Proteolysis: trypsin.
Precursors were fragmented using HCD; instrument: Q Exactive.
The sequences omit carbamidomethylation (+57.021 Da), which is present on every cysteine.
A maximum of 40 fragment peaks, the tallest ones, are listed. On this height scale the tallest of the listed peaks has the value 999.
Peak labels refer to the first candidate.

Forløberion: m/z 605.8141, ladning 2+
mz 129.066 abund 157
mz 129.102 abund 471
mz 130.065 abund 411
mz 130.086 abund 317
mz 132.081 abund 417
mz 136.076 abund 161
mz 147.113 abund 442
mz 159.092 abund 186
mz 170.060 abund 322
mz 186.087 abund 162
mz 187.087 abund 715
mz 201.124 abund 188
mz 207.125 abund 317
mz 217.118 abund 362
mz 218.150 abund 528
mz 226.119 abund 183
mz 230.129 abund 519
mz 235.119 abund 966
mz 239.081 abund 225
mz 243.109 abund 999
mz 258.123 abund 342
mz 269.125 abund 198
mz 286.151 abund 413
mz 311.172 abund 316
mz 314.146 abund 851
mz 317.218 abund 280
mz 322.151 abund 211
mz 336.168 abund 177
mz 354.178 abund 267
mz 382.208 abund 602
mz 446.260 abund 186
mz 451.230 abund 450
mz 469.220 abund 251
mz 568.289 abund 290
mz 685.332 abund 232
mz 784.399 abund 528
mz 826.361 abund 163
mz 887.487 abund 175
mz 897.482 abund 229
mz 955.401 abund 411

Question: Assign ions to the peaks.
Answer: 217.118 (y2 +PT), 354.178 (y3 +H), 451.230 (y4 +P), 685.332 (y6 +FS), 784.399 (y7 +V), 897.482 (y8 +I), 129.066 (b2 +AG), 243.109 (b3 +N), 314.146 (b4 +A), 336.168 (y3-H2O), 286.151 (a4), 322.151 (internal SPH), 469.220 (internal FSPH)

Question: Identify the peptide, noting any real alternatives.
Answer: AGNAIVFSPHPT
How sure: almost certain
Lower-ranked matches: none in contention

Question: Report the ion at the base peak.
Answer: m/z 243.109 is identified as b3, representing the first 3 residues (AGN), charge 1+.

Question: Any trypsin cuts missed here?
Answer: None present.

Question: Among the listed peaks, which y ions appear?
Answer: y2, y3, y4, y6, y7 and y8.

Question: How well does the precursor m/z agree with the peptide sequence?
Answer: That is an error of -0.5 ppm, since the calculated m/z is 605.8144.